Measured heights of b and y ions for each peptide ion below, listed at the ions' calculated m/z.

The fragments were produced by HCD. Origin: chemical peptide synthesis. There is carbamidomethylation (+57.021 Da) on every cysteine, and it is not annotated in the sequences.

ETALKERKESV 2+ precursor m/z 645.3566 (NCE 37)
205.118 : 17 "y2", 231.098 : 26 "b2", 302.135 : 25 "b3", 494.793 : 17 "y8^2", 530.311 : 19 "y9^2", 580.835 : 32 "y10^2", 586.817 : 32 "b10^2", 618.357 : 18 "y5",
747.400 : 65 "y6", 875.495 : 100 "y7", 988.579 : 46 "y8", 1059.616 : 41 "y9"

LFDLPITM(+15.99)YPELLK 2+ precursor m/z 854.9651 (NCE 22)
147.113 : 6 "y1", 260.197 : 9 "y2", 261.160 : 10 "b2", 373.281 : 3 "y3", 376.187 : 72 "b3", 489.271 : 36 "b4", 586.324 : 4 "b5", 599.376 : 12 "y5",
610.833 : 49 "y10^2", 667.375 : 13 "y11^2", 699.408 : 5 "b6", 724.889 : 5 "y12^2", 762.440 : 10 "y6", 798.423 : 3 "y13^2", 800.455 : 1 "b7", 909.475 : 6 "y7",
947.491 : 4 "b8", 1010.523 : 14 "y8", 1110.554 : 5 "b9", 1123.607 : 5 "y9", 1220.660 : 100 "y10", 1333.744 : 4 "y11", 1448.771 : 8 "y12", 1449.733 : 6 "b12",
1562.818 : 3 "b13"

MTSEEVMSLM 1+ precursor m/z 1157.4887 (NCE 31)
150.058 : 9 "y1", 233.095 : 32 "b2", 263.142 : 12 "y2", 320.127 : 12 "b3", 350.174 : 9 "y3", 449.170 : 38 "b4", 481.215 : 9 "y4", 578.213 : 100 "b5",
677.281 : 82 "b6", 808.322 : 12 "b7", 895.354 : 8 "b8"

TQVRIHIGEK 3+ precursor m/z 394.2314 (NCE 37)
147.113 : 90 "y1", 230.114 : 31 "b2", 243.145 : 5 "b4^2", 276.155 : 18 "y2", 292.164 : 5 "y5^2", 329.182 : 11 "b3", 333.177 : 100 "y3", 368.217 : 16 "b6^2",
426.756 : 5 "y7^2", 446.261 : 39 "y4", 453.269 : 2 "b8^2", 476.290 : 19 "y8^2", 485.283 : 44 "b4", 540.320 : 5 "y9^2", 583.320 : 9 "y5", 598.367 : 15 "b5",
696.404 : 4 "y6", 735.426 : 25 "b6", 852.505 : 1 "y7", 905.532 : 5 "b8"

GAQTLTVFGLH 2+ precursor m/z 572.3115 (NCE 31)
129.066 : 26 "b2", 156.077 : 100 "y1", 257.124 : 28 "b3", 269.161 : 15 "y2", 326.182 : 42 "y3", 358.172 : 25 "b4", 471.256 : 8 "b5", 473.251 : 62 "y4",
508.282 : 7 "y9^2", 572.319 : 53 "y5", 673.367 : 93 "y6", 786.451 : 40 "y7", 887.499 : 49 "y8"